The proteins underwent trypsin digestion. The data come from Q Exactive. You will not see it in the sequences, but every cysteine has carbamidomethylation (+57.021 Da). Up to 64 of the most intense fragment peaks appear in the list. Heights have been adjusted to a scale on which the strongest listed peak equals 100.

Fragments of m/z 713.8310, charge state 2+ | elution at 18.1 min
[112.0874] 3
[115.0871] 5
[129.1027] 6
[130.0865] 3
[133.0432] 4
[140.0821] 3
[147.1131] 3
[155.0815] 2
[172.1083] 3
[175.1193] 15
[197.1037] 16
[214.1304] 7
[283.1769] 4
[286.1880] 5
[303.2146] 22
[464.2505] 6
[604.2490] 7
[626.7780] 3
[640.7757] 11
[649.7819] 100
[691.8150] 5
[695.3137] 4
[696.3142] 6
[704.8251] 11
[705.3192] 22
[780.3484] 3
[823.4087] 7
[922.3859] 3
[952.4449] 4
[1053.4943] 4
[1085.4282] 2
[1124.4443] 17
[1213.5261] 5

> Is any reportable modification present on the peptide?
No, there is none to report.

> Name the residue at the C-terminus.
K = lysine.

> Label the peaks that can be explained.
705.3192 precursor-NH3^2, 303.2146 y2, 1124.4443 b10, 197.1037 b2-NH3, 704.8251 precursor-H2O^2, 640.7757 b11^2, 823.4087 y7, 214.1304 b2, 604.2490 b5, 129.1027 y1-H2O, 286.1880 y2-NH3, 1213.5261 y10, 133.0432 imm C(cam), 952.4449 y8, 1053.4943 y9, 147.1131 y1, 130.0865 y1-NH3, 112.0874 imm R-NH3, 922.3859 b8

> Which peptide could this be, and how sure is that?
  GRCTEGFNSDRK 0.99

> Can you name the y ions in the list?
y1, y2, y7, y8, y9 and y10.